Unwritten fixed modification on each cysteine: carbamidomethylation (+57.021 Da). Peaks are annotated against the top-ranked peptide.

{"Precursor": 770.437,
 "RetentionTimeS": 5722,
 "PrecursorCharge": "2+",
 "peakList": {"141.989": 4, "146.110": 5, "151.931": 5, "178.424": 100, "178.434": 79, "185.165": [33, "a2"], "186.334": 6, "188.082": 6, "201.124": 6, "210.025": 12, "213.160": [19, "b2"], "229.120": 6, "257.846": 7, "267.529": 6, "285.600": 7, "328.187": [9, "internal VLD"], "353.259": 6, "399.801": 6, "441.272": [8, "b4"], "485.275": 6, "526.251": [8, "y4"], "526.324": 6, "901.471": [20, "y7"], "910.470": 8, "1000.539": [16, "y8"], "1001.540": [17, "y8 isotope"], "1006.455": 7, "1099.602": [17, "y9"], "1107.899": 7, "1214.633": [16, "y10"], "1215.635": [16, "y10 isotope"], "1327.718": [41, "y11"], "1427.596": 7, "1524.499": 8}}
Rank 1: LVLDVVYLVYESK (very high)
Modified residues: none
Monoisotopic mass: 1538.8596 Da
Share of listed intensity explained: 41%
Bonds covered: 6 of 12
Protein match: Apolipoprotein L1 (APOL1, O14791)
Protein positions: 345-357
Organism: Homo sapiens

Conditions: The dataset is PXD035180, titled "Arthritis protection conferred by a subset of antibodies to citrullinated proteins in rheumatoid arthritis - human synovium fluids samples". The sample material stems from Homo sapiens. Digestion enzyme: trypsin. Spectra were acquired by HCD fragmentation; the instrument was Orbitrap Fusion Lumos.